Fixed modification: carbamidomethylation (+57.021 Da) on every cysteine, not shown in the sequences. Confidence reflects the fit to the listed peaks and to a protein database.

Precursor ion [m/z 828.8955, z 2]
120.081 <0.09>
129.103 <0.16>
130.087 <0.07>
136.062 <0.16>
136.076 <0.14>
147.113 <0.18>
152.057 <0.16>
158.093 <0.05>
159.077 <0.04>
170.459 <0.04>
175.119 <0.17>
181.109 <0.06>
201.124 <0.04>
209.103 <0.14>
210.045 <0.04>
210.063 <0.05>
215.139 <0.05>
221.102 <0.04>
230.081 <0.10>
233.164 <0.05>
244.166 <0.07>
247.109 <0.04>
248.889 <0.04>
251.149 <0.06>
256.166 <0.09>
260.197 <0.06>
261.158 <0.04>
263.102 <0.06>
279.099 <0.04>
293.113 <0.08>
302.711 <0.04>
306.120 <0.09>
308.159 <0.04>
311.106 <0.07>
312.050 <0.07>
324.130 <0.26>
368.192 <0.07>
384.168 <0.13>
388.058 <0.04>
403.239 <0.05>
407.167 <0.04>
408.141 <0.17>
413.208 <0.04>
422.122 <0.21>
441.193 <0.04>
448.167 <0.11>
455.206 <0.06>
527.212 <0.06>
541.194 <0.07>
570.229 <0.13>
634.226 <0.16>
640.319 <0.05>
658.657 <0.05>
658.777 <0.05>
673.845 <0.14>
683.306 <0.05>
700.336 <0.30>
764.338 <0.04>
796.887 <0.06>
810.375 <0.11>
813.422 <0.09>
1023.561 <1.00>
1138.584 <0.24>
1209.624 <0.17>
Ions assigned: y9+ (1023.56); y6+ (700.34); internal HAD (324.13); y10+ (1138.58); y11+ (1209.62); y1+ (175.12); b5+ (634.23); internal HA (209.10); y12++ (673.85); Imm-Y (136.08); b5-CH4SO+ (570.23); b3-CH4SO+ (384.17); b3+ (448.17); y7+ (813.42); b2+ (311.11); b4-CH4SO+ (455.21); internal HA-CO (181.11); y6-NH3+ (683.31); y1-NH3+ (158.09); b2-CH4SO+ (247.11)
Putative IDs:
1) YM[Oxidation]HADPILPNANER (prob. 99%)
Molecular formula: C71H109N21O23S
Precursor error: +2.3 ppm
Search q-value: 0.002
Protein's organism: Caenorhabditis elegans
Order not fixed by the main ion series: Y1-M2, P6-I7, P9-E13

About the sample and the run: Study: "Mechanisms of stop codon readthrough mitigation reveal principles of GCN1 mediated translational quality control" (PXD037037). Species in the dataset: Caenorhabditis elegans and Homo sapiens. Digestion of the proteins employed trypsin. Mass spectrometer Q Exactive HF, fragmentation HCD.